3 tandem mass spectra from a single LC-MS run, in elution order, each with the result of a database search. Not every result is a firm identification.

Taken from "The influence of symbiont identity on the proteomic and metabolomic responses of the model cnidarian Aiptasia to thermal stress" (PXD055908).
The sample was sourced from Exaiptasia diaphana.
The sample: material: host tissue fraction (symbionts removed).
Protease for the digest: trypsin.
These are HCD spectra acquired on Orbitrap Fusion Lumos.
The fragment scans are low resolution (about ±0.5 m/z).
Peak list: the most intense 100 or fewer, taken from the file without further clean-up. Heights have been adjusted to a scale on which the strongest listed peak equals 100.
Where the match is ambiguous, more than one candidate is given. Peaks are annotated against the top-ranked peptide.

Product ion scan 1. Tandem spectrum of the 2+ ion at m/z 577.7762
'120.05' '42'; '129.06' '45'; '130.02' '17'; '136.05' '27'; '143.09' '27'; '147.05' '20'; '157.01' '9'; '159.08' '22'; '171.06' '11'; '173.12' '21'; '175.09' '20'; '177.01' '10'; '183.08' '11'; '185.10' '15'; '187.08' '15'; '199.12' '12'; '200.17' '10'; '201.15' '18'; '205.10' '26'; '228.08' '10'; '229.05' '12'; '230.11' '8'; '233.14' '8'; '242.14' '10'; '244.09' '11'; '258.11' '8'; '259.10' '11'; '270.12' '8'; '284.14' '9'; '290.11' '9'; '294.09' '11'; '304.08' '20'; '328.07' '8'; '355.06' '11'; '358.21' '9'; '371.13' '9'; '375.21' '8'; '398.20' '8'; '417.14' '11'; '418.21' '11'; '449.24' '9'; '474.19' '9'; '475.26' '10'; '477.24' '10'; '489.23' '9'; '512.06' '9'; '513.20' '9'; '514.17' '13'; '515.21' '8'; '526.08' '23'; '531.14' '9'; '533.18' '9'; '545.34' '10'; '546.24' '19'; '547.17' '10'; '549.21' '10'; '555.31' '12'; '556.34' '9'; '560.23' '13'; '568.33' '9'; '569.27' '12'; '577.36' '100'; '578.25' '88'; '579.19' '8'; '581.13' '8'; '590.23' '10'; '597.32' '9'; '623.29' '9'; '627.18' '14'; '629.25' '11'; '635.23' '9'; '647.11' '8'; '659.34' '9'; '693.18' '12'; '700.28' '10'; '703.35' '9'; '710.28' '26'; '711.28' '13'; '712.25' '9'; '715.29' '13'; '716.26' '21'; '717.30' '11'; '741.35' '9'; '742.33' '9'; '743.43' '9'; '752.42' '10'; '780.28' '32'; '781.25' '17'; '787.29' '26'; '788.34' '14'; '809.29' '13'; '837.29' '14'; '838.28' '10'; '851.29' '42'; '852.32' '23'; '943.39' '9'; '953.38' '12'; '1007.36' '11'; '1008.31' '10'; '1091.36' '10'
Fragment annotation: 175.09 y_1, 418.21 y_3, 546.24 y_4, 693.18 y_5, 780.28 y_6, 851.29 y_7, 1007.36 y_9, 205.10 b_2, 304.08 b_3, 375.21 b_4, 187.08 b_2-H2O, 177.01 a_2, 159.08 imm. W, 781.25 y_6 isotope, 852.32 y_7 isotope
Ranking:
1) FGVASM(+15.99)QGWR	secure, 98%

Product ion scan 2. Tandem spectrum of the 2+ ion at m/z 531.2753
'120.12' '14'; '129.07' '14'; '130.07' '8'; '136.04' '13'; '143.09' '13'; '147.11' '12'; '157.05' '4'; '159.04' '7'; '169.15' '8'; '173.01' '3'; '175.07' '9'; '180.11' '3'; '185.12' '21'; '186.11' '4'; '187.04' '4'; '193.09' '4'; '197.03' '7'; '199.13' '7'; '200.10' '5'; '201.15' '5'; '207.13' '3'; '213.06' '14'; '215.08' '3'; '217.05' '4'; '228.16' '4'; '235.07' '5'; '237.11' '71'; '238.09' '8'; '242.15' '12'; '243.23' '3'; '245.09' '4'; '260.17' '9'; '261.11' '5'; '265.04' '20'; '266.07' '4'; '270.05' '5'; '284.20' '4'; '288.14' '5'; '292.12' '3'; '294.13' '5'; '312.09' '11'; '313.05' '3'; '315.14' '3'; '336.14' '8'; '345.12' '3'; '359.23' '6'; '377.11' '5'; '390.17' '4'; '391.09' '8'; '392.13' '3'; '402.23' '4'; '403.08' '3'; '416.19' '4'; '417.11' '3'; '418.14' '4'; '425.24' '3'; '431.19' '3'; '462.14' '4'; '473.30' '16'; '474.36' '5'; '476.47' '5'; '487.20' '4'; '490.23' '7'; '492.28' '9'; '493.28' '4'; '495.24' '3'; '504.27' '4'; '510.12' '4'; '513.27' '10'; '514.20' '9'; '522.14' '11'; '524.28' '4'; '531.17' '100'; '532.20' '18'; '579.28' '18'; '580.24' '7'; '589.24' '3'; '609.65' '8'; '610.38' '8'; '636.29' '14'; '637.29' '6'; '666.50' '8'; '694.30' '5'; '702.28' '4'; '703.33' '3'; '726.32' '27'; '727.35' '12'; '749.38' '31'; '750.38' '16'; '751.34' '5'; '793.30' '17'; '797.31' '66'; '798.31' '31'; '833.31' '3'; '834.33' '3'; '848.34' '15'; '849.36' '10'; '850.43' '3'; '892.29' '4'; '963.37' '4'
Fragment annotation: 175.07 y_1, 288.14 y_2, 492.28 y_4, 579.28 y_5, 726.32 y_6, 797.31 y_7, 265.04 b_2, 336.14 b_3, 157.05 y_1-H2O, 418.14 y_3-NH3, 237.11 a_2, 522.14 precursor-H2O^2+, 120.12 imm. F, 136.04 imm. Y, 493.28 y_4 isotope, 580.24 y_5 isotope, 727.35 y_6 isotope, 798.31 y_7 isotope
Ranking:
1) TYAFSGFLR	probable, 85%

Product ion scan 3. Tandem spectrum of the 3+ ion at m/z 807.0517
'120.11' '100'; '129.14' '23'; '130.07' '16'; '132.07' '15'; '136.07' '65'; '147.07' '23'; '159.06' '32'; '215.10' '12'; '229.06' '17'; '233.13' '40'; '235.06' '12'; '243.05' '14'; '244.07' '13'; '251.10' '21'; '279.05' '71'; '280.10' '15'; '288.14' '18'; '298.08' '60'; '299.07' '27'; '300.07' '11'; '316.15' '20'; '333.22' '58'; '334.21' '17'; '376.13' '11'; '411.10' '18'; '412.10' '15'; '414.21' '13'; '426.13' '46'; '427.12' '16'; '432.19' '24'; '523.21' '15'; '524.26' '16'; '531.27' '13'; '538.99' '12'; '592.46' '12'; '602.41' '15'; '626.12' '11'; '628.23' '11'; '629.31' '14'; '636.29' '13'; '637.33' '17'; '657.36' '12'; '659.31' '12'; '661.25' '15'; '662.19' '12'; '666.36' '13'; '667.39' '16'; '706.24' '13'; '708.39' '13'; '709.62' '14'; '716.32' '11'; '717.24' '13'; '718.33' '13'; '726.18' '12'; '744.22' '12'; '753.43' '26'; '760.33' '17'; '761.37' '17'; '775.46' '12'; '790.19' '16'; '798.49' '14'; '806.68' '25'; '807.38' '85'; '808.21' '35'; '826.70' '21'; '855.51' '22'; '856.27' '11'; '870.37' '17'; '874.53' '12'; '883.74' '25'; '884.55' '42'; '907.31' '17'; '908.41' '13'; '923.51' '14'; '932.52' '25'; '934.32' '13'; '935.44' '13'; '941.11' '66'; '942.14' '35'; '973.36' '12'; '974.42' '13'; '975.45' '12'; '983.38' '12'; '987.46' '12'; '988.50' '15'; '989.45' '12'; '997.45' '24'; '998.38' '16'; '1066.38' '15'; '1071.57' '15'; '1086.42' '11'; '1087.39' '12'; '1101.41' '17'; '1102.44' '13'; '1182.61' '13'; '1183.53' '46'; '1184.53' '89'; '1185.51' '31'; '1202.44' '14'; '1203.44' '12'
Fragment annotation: none made
Ranking: unknown